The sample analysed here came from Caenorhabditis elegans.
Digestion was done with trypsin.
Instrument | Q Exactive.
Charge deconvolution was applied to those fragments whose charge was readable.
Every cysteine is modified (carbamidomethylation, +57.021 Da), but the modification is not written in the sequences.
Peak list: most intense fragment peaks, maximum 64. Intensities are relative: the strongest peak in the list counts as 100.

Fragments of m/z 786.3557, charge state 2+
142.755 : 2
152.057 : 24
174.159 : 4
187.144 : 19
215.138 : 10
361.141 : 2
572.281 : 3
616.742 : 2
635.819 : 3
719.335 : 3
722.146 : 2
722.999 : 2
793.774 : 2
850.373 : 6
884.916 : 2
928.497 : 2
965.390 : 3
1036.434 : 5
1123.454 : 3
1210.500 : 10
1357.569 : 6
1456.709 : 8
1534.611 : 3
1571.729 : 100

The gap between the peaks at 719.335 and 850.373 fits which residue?
The peaks are 131.038 apart, matching methionine (M) with residue mass 131.040.

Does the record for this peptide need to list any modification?
No.

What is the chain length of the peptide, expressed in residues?
14 residues long.

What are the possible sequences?
TLFSSADMADETQR - 0.99

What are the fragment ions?
  719.335 y6+
  850.373 y7+
  965.390 y8+
  1036.434 y9+
  1123.454 y10+
  1210.500 y11+
  1357.569 y12+
  215.138 b2+
  187.144 a2+

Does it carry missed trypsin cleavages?
No missed sites.

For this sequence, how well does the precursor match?
The theoretical value, m/z 786.3539, yields a relative error of +2.2 ppm.